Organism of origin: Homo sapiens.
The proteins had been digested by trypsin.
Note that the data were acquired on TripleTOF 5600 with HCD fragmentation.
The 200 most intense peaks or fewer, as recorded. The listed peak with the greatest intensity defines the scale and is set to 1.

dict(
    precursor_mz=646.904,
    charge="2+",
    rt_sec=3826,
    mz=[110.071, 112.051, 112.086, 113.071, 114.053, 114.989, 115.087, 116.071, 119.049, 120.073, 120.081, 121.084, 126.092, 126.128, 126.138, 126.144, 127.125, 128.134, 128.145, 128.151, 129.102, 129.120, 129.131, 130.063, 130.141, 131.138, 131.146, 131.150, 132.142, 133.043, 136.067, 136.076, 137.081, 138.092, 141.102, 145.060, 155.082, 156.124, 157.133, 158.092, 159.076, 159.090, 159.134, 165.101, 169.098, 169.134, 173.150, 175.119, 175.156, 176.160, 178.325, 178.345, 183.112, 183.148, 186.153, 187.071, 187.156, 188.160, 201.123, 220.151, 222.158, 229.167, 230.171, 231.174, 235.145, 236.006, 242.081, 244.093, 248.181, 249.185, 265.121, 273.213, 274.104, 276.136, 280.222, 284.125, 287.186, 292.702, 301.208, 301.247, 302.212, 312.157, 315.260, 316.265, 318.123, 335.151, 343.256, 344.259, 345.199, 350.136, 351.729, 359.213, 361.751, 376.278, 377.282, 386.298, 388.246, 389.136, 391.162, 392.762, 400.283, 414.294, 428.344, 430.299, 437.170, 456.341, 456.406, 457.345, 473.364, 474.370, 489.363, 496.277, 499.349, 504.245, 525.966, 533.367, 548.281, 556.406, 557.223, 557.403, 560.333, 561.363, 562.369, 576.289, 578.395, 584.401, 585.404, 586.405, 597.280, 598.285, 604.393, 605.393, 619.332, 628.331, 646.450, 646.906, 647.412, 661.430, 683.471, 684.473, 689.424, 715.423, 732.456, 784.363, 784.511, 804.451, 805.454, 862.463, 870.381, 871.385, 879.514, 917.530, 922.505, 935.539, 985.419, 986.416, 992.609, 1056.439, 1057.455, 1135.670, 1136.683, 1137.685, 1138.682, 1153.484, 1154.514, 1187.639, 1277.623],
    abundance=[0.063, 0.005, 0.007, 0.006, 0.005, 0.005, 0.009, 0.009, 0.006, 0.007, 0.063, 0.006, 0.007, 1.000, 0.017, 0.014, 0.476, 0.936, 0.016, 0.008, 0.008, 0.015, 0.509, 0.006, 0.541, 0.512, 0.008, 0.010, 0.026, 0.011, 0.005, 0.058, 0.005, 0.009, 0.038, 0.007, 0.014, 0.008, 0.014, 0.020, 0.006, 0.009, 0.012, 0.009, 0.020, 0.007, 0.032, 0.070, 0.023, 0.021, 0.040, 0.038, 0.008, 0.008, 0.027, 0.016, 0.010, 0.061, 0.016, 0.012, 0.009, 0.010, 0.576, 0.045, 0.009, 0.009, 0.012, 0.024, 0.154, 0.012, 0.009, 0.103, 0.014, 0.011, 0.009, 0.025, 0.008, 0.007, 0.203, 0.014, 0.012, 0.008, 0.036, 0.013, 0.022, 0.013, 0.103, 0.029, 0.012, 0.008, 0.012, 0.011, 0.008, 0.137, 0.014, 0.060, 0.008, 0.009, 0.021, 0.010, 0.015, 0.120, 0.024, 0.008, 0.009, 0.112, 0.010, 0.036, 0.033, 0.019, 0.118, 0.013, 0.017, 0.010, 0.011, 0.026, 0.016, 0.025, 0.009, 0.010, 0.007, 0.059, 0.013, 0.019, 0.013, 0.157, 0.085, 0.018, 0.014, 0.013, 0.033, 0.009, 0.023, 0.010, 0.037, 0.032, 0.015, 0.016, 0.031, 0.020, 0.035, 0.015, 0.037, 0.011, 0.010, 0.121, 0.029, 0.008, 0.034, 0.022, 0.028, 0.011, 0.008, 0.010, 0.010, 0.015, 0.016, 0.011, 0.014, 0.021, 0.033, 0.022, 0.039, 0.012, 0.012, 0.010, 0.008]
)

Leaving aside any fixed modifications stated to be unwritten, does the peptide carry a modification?
Yes. Modification list: a TMT 6/10/11-plex tag on the N-terminus and a TMT 6/10/11-plex tag on K7.

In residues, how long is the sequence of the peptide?
7 residues long.

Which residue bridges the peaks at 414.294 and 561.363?
They sit 147.069 apart, and that matches phenylalanine (F) (residue mass 147.068).

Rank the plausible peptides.
(tmt)-ALFQDIK(tmt) (almost certain)

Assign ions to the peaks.
126.128: reporter ion, 128.134: reporter ion, 230.171: whole tag, 130.141: reporter ion, 131.138: reporter ion, 129.131: reporter ion, 127.125: reporter ion, 301.208: b1+, 376.278: y1+, 804.451: b5+, 414.294: b2+, 489.363: y2+, 273.213: a1+, 120.081: F immonium, 386.298: a2+, 561.363: b3+, 231.174: whole tag iso1, 732.456: y4+, 689.424: b4+, 604.393: y3+, 646.906: precursor++, 805.454: b5+ iso1, 879.514: y5+, 132.142: reporter ion iso1, 533.367: a3+, 391.162: int. FQD, 661.430: a4+, 992.609: y6+, 715.423: y4-NH3+, 647.412: precursor++ iso1, 377.282: y1+ iso1, 562.369: b3+ iso1, 302.212: b1+ iso1, 917.530: b6+, 504.245: int. LFQD, 131.150: reporter ion, 605.393: y3+ iso1, 131.146: reporter ion, 121.084: F immonium iso1

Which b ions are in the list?
b1, b2, b3, b4, b5 and b6.

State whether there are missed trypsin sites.
No.